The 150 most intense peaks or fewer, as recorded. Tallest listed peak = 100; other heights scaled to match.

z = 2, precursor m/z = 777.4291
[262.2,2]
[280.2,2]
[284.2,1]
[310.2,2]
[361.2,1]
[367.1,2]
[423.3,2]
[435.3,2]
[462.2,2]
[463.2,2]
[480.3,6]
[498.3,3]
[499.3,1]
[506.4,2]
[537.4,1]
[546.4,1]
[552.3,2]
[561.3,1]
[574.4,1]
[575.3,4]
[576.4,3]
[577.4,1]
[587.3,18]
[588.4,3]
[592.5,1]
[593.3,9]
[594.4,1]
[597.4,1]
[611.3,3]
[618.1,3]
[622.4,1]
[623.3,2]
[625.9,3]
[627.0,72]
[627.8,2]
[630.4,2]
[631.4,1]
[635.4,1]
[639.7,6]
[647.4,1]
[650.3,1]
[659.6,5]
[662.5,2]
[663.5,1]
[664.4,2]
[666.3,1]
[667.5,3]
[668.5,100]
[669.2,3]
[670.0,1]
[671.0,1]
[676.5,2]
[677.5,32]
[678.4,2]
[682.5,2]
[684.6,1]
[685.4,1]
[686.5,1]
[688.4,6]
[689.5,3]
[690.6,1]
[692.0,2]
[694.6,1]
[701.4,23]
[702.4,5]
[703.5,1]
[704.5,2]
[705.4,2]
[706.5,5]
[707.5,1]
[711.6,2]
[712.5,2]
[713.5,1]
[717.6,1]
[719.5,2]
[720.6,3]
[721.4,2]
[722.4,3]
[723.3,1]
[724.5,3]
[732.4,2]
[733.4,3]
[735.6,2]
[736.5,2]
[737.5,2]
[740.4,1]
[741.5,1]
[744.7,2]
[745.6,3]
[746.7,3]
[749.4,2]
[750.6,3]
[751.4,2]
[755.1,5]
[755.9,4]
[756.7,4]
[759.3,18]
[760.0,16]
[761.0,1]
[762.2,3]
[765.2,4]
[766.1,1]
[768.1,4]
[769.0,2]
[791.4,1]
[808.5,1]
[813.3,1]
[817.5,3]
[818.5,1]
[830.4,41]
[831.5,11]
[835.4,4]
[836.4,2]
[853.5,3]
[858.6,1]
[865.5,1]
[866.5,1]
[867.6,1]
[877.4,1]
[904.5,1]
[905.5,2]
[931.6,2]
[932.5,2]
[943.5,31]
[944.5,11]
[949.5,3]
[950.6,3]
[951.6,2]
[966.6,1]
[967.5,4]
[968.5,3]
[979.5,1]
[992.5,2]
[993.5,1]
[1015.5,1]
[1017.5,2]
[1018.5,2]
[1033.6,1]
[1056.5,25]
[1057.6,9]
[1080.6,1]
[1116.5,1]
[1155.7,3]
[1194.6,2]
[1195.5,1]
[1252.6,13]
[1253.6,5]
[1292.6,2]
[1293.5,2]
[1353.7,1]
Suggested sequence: ISTPVLLENPEVSR
Confidence: confident, 99%
Modified residues: none
Elemental formula: C68H116N18O23
Calculated mass: 1552.8461 Da
Precursor mass error: -1.6 ppm
Explained intensity: 64%
Backbone bonds with an ion: 9 of 13
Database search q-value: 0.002
Observed mass: 1552.844 Da
Order not fixed by the main ion series: I1-S2, P10-V12, S13-R14
Fragment assignments:
- 262.2: y2
- 480.3: b5-H2O
- 498.3: b5
- 587.3: y5
- 588.4: y5 M+1
- 593.3: b6-H2O
- 594.4: b6-H2O M+1
- 611.3: b6
- 627.0: y11²⁺
- 668.5: y12-H2O²⁺
- 677.5: y12²⁺
- 701.4: y6
- 702.4: y6 M+1
- 706.5: b7-H2O
- 707.5: b7-H2O M+1
- 724.5: b7
- 830.4: y7
- 831.5: y7 M+1
- 835.4: b8-H2O
- 836.4: b8-H2O M+1
- 853.5: b8
- 943.5: y8
- 944.5: y8 M+1
- 949.5: b9-H2O
- 967.5: b9
- 968.5: b9 M+1
- 1056.5: y9
- 1057.6: y9 M+1
- 1155.7: y10
- 1252.6: y11
- 1253.6: y11 M+1
- 1292.6: b12
- 1293.5: b12 M+1

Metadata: Proteolytic enzyme: trypsin. Instrument: LTQ Orbitrap Velos, CID. The fragment scans are low resolution (about ±0.5 m/z).